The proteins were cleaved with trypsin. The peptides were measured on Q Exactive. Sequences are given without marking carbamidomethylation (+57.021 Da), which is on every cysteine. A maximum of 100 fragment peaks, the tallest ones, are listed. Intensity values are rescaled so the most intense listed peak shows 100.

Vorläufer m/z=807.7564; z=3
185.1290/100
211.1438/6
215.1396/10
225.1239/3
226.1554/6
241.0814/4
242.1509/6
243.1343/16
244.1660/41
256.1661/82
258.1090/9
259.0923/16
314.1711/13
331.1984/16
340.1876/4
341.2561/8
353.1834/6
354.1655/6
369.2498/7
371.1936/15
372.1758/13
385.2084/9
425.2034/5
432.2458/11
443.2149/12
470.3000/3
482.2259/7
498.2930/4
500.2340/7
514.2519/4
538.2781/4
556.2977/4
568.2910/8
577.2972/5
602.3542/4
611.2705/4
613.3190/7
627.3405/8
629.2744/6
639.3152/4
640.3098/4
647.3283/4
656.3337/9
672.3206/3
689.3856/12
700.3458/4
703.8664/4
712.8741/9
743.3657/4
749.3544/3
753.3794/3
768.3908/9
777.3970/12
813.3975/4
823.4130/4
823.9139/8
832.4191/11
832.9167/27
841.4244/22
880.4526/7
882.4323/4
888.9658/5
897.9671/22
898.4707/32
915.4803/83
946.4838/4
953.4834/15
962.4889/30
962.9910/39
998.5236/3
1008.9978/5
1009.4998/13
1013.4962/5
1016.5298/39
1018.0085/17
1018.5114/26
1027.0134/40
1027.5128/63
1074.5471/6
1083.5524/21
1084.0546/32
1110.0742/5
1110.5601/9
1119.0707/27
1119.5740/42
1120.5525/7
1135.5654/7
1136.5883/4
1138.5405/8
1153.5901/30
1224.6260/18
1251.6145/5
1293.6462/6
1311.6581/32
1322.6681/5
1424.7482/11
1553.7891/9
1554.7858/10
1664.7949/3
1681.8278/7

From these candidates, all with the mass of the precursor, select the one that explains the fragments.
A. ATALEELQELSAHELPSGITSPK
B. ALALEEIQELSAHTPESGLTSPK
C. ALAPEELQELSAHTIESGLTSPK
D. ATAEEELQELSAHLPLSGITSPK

B fits best. b and y ions matched: 5 for A, 27 for B, 9 for C and 5 for D.

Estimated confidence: confident
Matched peaks: 185.1290 -> b2, 915.4803 -> y9, 256.1661 -> b3, 1027.5128 -> y19^2+ 13C, 1119.5740 -> y21^2+ 13C, 244.1660 -> y2, 1027.0134 -> y19^2+, 1016.5298 -> y10, 962.9910 -> y18^2+ 13C, 898.4707 -> y17^2+ 13C, 1311.6581 -> y13, 1084.0546 -> y20^2+ 13C, 962.4889 -> y18^2+, 1153.5901 -> y11, 832.9167 -> y16-NH3^2+, 1119.0707 -> y21^2+, 1018.5114 -> y19-H2O^2+ 13C, 841.4244 -> y16^2+, 897.9671 -> y17^2+, 1083.5524 -> y20^2+, 1224.6260 -> y12, 1018.0085 -> y19-H2O^2+, 331.1984 -> y3, 243.1343 -> int LE, 259.0923 -> int EE, 953.4834 -> y18-H2O^2+, 371.1936 -> int EIQ, 314.1711 -> y3-NH3, 372.1758 -> int LEE, 689.3856 -> y7, 443.2149 -> int ALEE, 777.3970 -> y15^2+, 832.4191 -> y16-H2O^2+, 1424.7482 -> y14, 432.2458 -> y4, 1554.7858 -> y15 13C, 215.1396 -> int LT, 768.3908 -> y15-H2O^2+, 258.1090 -> int QE, 656.3337 -> y13^2+, 1553.7891 -> y15, 712.8741 -> y14^2+, 1110.5601 -> y21-NH3^2+, 341.2561 -> a4, 568.2910 -> y11-H2O^2+, 627.3405 -> b6, 500.2340 -> int EEIQ, 369.2498 -> b4, 354.1655 -> int LEE-H2O, 353.1834 -> int EIQ-H2O, 1293.6462 -> y13-H2O, 1074.5471 -> y20-H2O^2+, 226.1554 -> y2-H2O, 242.1509 -> int IQ, 577.2972 -> y11^2+, 888.9658 -> y17-H2O^2+, 1110.0742 -> y21-H2O^2+, 703.8664 -> y14-H2O^2+, 498.2930 -> b5, 602.3542 -> y6, 647.3283 -> y13-H2O^2+, 241.0814 -> int EE-H2O, 470.3000 -> a5, 998.5236 -> y10-H2O, 225.1239 -> int LE-H2O